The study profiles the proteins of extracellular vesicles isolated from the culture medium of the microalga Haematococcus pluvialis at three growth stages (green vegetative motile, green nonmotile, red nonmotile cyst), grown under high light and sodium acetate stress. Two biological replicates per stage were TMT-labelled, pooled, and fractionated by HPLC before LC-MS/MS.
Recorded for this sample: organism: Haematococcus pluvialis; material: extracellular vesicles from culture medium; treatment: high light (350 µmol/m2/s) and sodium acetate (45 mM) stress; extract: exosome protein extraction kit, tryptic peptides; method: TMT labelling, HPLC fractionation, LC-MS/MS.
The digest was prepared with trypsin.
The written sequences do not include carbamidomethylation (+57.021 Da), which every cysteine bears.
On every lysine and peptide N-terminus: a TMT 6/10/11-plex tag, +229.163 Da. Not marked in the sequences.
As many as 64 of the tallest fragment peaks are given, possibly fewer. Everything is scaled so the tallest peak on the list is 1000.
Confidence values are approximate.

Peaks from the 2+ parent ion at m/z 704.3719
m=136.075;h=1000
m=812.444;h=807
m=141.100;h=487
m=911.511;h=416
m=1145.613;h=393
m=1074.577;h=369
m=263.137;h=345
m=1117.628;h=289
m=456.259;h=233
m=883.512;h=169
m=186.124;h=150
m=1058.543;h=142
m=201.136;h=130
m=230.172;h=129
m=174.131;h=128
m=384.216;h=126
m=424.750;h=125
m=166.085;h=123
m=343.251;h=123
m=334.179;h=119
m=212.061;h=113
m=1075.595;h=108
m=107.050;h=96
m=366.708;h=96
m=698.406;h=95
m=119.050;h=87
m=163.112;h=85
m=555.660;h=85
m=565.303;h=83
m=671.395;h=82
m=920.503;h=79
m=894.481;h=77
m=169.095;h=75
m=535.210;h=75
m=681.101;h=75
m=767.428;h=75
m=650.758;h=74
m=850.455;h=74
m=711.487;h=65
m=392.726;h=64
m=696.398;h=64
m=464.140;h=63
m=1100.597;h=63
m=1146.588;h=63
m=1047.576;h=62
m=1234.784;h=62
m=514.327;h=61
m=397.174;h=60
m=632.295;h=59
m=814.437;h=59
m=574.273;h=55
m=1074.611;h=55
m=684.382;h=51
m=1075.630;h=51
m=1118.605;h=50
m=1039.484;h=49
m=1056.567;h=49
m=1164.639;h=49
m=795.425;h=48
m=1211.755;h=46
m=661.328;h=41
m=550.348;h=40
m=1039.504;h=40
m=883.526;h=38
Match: INGPSNVYAPF
Estimated confidence: firm
Alternative assignments: none close
Mods: only the fixed ones | Elemental formula: C63[13C]4H99N14[15N]O18 | Calculated mass: 1406.7397 Da | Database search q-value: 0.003 | Observed mass: 1406.729 Da | Cleavage: one end was not made by the enzyme | Order not shown by the fragments: N2-G3, P4-S5
Labelled peaks: 136.075 imm(Y); 812.444 b6; 141.100 internal-AP-28; 911.511 b7; 1145.613 b9; 1074.577 b8; 263.137 y2; 883.512 a7; 230.172 whole tag; 166.085 y1; 343.251 b1; 334.179 y3; 698.406 b5; 894.481 b7-17; 169.095 internal-AP; 514.327 b3; 1056.567 b8-18; 795.425 b6-17